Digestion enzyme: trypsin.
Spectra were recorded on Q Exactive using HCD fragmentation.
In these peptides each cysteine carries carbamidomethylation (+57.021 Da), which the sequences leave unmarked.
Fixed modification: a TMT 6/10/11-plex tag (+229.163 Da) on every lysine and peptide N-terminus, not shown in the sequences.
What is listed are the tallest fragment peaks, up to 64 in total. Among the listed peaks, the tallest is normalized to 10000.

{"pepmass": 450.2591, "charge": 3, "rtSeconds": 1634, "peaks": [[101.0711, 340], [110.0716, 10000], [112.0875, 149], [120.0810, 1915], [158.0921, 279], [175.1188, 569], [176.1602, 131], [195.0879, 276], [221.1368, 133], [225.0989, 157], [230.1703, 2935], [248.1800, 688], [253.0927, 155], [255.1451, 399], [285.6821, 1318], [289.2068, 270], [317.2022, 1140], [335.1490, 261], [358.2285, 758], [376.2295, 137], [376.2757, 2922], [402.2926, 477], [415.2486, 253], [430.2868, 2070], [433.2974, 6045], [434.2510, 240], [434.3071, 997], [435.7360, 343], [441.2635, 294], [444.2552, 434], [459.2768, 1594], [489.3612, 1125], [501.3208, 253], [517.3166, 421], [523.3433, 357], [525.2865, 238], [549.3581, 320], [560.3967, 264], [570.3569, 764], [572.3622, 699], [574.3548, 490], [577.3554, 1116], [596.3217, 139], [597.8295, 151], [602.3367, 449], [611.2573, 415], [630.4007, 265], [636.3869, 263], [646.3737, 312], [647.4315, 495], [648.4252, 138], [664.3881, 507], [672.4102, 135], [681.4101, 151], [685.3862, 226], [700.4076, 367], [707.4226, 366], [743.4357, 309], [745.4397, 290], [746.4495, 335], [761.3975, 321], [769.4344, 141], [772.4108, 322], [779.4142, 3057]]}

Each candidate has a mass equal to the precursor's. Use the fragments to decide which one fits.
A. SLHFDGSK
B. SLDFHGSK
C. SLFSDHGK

C, SLFSDHGK. Matched b and y ions by option: 3 for A, 3 for B and 11 for C.

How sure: 0.99
Fragment matches: 110.0716: imm. H | 433.2974: y2 | 779.4142: b5 | 230.1703: intact tag | 376.2757: y1 | 430.2868: b2 | 120.0810: imm. F | 285.6821: y3^2 | 317.2022: b1 | 577.3554: b3 | 570.3569: y3 | 664.3881: b4 | 402.2926: a2 | 444.2552: p-H2O^3 | 772.4108: y5 | 761.3975: b5-H2O | 549.3581: a3 | 646.3737: b4-H2O | 195.0879: int HG | 289.2068: a1 | 685.3862: y4 | 225.0989: int DH-CO | 253.0927: int DH